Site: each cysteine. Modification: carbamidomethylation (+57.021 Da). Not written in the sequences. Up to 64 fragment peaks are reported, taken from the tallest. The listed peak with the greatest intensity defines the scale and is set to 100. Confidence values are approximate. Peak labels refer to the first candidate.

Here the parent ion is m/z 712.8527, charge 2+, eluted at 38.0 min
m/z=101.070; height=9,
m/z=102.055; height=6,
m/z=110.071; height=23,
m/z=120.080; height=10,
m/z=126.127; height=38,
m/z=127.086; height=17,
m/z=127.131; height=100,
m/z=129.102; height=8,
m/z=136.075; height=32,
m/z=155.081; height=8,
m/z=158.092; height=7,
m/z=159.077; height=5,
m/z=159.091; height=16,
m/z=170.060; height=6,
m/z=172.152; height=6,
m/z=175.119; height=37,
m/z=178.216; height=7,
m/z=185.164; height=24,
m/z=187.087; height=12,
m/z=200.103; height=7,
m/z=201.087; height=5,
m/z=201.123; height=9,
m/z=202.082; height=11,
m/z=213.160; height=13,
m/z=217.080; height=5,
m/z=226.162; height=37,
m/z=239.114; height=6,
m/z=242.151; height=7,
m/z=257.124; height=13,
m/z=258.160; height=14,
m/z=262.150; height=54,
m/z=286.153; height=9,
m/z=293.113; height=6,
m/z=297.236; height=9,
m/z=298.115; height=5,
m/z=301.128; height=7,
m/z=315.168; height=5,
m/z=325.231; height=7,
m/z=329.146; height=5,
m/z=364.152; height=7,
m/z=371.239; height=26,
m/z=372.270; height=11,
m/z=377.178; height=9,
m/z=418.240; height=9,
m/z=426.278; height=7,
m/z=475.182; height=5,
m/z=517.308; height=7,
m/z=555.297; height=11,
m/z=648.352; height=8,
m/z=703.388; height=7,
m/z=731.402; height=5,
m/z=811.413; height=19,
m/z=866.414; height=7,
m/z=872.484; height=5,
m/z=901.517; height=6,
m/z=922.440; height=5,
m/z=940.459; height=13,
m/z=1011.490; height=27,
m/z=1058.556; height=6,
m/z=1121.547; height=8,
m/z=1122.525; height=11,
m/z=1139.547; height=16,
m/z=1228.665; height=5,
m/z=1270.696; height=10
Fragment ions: y1 +R (175.119); y4 +SGV (418.240); y5 +V (517.308); y6 +M (648.352); y7 +Y (811.413); y8 +E (940.459); y9 +A (1011.490); y10 +Q (1139.547); b2 +VW (286.153); y1-NH3 (158.092); y8-H2O (922.440); y10-H2O (1121.547); y10-NH3 (1122.525); a2 (258.160); QAE internal (329.146); AEY internal (364.152); imm(Q) (101.070); imm(E) (102.055); imm(Y) (136.075); imm(W) (159.091)
Possible identities:
  VWQAEYMVSGVR (99%)
Modified residues: none
Elemental formula: C64H97N17O18S
Monoisotopic mass: 1423.6918 Da
Explained intensity: 31%
Measured neutral mass: 1423.691 Da
Order taken from the database: V1-W2, S9-V11

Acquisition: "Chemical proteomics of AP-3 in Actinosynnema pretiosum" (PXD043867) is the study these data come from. Sample from Actinosynnema pretiosum. Recorded for this sample: strain: ATCC 31280; material: mycelium cell lysate; genotype: wild type; extract: photoaffinity probe pull-down, streptavidin enrichment; tmt mix: dead-YNE control probe (126) and QG-YNE AP-3 probe (127). Digested with trypsin. Setup: Orbitrap Fusion Lumos, HCD.